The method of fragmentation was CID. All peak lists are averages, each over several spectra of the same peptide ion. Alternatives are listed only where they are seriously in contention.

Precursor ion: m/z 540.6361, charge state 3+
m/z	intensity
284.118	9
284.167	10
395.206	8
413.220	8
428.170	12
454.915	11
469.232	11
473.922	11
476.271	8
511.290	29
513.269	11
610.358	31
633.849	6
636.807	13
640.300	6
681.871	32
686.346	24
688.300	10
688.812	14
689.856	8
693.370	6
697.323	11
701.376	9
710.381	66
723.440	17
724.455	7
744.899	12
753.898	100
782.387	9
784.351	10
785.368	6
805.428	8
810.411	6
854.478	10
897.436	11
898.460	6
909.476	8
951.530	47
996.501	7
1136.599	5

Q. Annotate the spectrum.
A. internal-PGE at 284.118; y2 at 284.167; y12^3+ at 454.915; y13^3+ at 473.922; y8^2+ at 476.271; y4 at 511.290; y5 at 610.358; internal-PGEKPM at 640.300; y12^2+ at 681.871; y13-H2O^2+ at 701.376; y13^2+ at 710.381; y6 at 723.440; y6 M+1 at 724.455; y14^2+ at 753.898; y7 at 854.478; b9 at 897.436; y8 at 951.530

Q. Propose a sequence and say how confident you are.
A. ISGPGEKPMIVVQHK
Estimated probability: 99%